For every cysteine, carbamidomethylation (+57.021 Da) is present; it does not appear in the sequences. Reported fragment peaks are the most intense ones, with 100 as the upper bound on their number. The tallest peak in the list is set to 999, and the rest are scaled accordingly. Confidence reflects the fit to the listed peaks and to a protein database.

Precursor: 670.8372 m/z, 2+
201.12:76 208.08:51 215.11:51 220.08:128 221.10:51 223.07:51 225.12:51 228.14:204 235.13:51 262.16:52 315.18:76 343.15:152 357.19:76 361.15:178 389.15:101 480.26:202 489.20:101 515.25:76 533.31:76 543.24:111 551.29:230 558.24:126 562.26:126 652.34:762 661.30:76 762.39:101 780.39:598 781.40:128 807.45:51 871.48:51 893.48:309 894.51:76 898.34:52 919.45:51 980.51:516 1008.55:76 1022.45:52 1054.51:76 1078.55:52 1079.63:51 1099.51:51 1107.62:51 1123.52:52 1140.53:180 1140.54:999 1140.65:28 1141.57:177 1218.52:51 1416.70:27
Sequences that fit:
1. SICSLQTATGFR, 99%
Modified residues: only the fixed ones | Precursor error: +3.3 ppm | Source protein: arylamine N-acetyltransferase (LOC110526592, A0A060Y3P7) | Location: 221-232 | Species: Oncorhynchus mykiss | Stretches of unproven order: S1-I2, T9-R12
Peaks accounted for: {"b3-H2O": 343.15, "b3": 361.15, "y4": 480.26, "y5": 551.29, "y10-NH3^2": 562.26, "y6": 652.34, "y7-H2O": 762.39, "y7": 780.39, "y8": 893.48, "y9": 980.51, "y10-NH3": 1123.52, "y10": 1140.54}

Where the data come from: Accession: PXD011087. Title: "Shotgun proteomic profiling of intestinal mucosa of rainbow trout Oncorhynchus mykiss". Material from Oncorhynchus mykiss was analysed. Recorded for this sample: material: posterior intestinal mucosa; treatment: Yersinia ruckeri biotype 1 (CSF007-82) bath exposure; time: 3 days post exposure; extract: FASP tryptic digest. Digestion protease: trypsin. MS used: TripleTOF 5600.